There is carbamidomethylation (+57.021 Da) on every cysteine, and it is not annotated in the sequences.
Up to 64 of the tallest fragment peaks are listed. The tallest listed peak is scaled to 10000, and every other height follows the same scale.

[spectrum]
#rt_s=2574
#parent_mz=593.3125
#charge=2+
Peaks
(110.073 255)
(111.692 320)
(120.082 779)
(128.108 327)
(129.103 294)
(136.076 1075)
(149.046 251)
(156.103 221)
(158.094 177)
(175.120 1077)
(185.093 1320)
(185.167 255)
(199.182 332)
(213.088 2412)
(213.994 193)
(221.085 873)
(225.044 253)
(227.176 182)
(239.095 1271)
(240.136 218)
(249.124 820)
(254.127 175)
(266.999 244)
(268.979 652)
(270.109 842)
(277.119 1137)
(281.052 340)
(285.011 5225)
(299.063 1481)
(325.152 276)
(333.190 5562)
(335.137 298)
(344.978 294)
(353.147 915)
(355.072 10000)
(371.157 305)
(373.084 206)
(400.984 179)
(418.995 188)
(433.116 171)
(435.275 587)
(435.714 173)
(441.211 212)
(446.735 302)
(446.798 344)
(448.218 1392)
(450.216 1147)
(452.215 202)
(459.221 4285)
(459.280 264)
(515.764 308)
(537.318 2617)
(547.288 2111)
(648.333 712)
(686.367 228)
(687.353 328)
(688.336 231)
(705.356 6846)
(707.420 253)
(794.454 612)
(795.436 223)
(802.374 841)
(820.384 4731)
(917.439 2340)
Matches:
1) [Acetyl]-ILPDGTVDGTR (99%)
Chemical formula: C50H84N14O19; Calculated monoisotopic mass: 1184.6037 Da; Error: +5.7 ppm; Matched intensity: 52%; Protein: Fibroblast growth factor 1 (FGF1, P05230); Precursor neutral mass: 1184.610 Da
Fragment assignments:
128.108,a(1)
156.103,b(1)
158.094,y(1)-NH3
175.120,y(1)
185.093,internal-PD-CO
213.088,internal-PD
270.109,internal-PDG
333.190,y(3)
371.157,internal-PDGT
448.218,y(4)
450.216,y(9)-H2O++
459.221,y(9)++
515.764,y(10)++
547.288,y(5)
648.333,y(6)
687.353,y(7)-H2O
688.336,y(7)-NH3
705.356,y(7)
802.374,y(8)-H2O
820.384,y(8)
917.439,y(9)

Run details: The analysed material came from Homo sapiens. The digest was prepared with trypsin. Fragmentation = HCD.